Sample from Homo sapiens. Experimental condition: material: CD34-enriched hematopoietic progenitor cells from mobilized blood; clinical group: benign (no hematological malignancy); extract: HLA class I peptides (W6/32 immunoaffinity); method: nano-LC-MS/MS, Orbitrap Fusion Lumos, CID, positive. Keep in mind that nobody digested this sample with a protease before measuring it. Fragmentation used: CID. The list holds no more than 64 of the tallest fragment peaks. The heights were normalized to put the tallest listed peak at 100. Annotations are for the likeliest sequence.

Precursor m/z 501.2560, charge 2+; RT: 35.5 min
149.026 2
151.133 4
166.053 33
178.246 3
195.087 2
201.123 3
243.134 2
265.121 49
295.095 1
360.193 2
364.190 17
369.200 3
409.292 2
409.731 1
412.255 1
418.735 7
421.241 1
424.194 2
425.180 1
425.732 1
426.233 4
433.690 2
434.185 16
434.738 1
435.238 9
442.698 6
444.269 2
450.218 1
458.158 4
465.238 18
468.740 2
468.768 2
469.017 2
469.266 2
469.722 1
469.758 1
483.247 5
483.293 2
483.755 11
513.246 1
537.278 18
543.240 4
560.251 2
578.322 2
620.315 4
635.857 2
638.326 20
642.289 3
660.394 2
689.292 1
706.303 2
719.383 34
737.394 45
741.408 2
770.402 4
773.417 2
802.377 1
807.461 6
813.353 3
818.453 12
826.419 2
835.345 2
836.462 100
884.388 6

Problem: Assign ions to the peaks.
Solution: 166.053 [y1 +M(ox)]; 265.121 [y2 +V]; 364.190 [y3 +V]; 465.238 [y4 +T]; 578.322 [y5 +L]; 424.194 [b4]; 537.278 [b5 +L]; 638.326 [b6 +T]; 737.394 [b7 +V]; 369.200 [b7++]; 836.462 [b8 +V]; 418.735 [b8++]; 201.123 [y2-CH4SO]; 620.315 [b6-H2O]; 719.383 [b7-H2O]; 360.193 [b7-H2O++]; 818.453 [b8-H2O]; 409.731 [b8-H2O++]

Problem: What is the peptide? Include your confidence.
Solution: NHTALTVVM(ox)
P(correct): 99%

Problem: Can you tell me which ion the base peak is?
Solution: m/z: 836.462 | Ion: b8 | Description: the first 8 residues (NHTALTVV), charge 1+

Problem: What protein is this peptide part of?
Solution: Trifunctional purine biosynthetic protein adenosine-3 (GART, P22102), residues 331 to 339.

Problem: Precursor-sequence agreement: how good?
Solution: Against the calculated m/z of 501.2579, the error is -3.7 ppm.

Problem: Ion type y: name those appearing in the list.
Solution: y1, y2, y3, y4 and y5.